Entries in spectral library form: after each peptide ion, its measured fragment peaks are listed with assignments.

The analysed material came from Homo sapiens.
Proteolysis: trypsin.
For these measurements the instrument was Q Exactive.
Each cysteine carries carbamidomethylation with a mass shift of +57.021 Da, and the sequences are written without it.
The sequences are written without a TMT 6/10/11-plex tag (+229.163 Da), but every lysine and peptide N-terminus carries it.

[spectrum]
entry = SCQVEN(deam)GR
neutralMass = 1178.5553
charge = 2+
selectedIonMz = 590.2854
mass	rel_int	assignment
1024.445	60
1022.433	141
1021.432	120
950.398	59
948.429	102	b6
851.410	82
833.402	95	b5
805.408	58	a5
704.358	111	b4
676.365	116	a4
605.290	438	b3
577.297	136	a3
494.260	108
477.232	162	b2
449.238	68	a2
347.166	215	y3
330.141	83	y3-NH3
329.157	52	y3-H2O
317.202	135	b1
312.130	51
301.161	105
289.161	52
289.096	65	int CQ
258.119	60
248.180	106
232.140	999	y2
230.170	408	intact tag
215.113	140	y2-NH3
198.087	52
188.159	99
176.159	62
175.119	362	y1
173.092	55
172.108	60
158.092	244	y1-NH3
116.070	71
115.086	83
112.087	102	imm(R-NH3)
111.117	54
110.071	96
Est. probability: 99%

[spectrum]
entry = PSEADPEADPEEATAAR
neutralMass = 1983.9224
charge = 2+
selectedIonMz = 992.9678
mass	rel_int	assignment
1845.919	73
1256.573	332	y12
1141.521	207	b9
849.105	67
844.413	999	y8
823.796	73
799.900	75
729.360	749	b5
712.827	74
618.319	128	y6
614.335	87	b4
543.297	191	b3
528.228	63	int PEEAT
489.277	165	y5
432.230	73
414.255	145	b2
413.166	62	int EADP
388.763	61
386.259	73	a2
369.914	52
356.145	138	int PEE
345.197	113
329.169	54
312.779	63
300.168	64	y3-NH3
273.212	56
269.786	61
240.096	61
230.170	555	intact tag
227.102	90	int PE
199.107	116	int PE-CO
190.215	60
188.159	92
187.637	65
180.554	66
175.118	205	y1
168.454	57
155.350	59
121.450	67
Est. probability: 99%

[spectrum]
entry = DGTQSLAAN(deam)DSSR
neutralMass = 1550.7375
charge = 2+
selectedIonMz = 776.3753
mass	rel_int	assignment
1482.646	96
1417.300	97
1393.623	154
1207.560	247	y12
1113.362	95
1103.584	100
1088.545	113	b9
1067.632	99
973.513	130	b8
902.478	211	b7
831.436	262	b6
803.446	178	a6
718.355	494	b5
700.346	315	b5-H2O
690.362	126	a5
631.326	292	b4
579.238	280	y5
533.231	150
503.265	144	b3
490.189	151
464.209	869	y4
402.219	103	b2
349.182	999	y3
345.197	478	b1
332.156	140	y3-NH3
329.238	116
312.154	95
288.202	162
273.212	207
248.181	129
245.124	100	y2-NH3
243.134	127
230.170	924	intact tag
188.160	118
176.159	104
175.119	685	y1
158.092	269	y1-NH3
116.070	111
115.086	107
112.087	189	imm(R-NH3)
Est. probability: 99%

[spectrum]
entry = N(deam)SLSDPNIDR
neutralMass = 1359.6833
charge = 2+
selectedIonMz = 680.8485
mass	rel_int	assignment
1016.500	39	y9
747.370	151	b5
729.362	20
675.388	18
661.336	19
632.343	36	b4
614.324	432	y5
597.297	34	y5-NH3
580.273	17
545.307	40	b3
500.245	19	y4-NH3
440.213	30	int DPNI
432.228	38	b2
430.276	52
376.274	31
371.175	35
345.196	200	b1
325.186	20	int PNI
317.202	23	a1
307.180	22
290.145	18	y2
280.165	21
274.159	27
273.211	73
273.118	23	y2-NH3
259.196	410
257.160	20
256.148	52
248.180	66
247.196	236
230.170	999	intact tag
212.102	109
200.139	18
188.159	73
186.152	55
175.118	266	y1
158.092	47	y1-NH3
136.075	17
116.070	34
112.086	24	imm(R-NH3)
Est. probability: 99%